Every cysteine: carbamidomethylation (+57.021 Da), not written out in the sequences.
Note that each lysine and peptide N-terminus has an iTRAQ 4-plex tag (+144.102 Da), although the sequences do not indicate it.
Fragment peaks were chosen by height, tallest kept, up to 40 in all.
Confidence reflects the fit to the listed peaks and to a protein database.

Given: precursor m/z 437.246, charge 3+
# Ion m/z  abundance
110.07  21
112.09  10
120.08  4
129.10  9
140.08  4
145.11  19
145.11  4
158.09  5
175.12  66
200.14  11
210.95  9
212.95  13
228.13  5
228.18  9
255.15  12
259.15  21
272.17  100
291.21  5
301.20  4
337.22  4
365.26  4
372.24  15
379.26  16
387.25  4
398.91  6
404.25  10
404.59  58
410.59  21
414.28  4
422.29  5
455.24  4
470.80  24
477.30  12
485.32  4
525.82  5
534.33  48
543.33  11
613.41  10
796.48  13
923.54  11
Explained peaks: y1 (175.12) | y2 (272.17) | b1 (259.15) | b2 (372.24) | b3 (485.32) | b4^2 (379.26) | y1-NH3 (158.09) | y2-NH3 (255.15) | y4-H3PO4 (455.24) | y7-H3PO4^2 (477.30) | b6-H3PO4^2 (470.80) | p-H3PO4^3 (404.59) | KN internal (387.25) | LLKN internal (613.41) | imm(R-NH3) (112.09) | whole tag (145.11)
Match: NLLKNS[+79.9663]PR (99%)
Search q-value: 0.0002
From protein: Zinc finger CCHC domain-containing protein 8 (Zcchc8, Q9CYA6)
Residues: 692-699
Precursor neutral mass: 1308.716 Da
Stretches of unproven order: N5-S6

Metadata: organism=Mus musculus. Sample conditions: material: primary astrocytes; extract: singly phosphorylated peptides; fraction: 2. Protease used: trypsin. Which instrument? Q Exactive.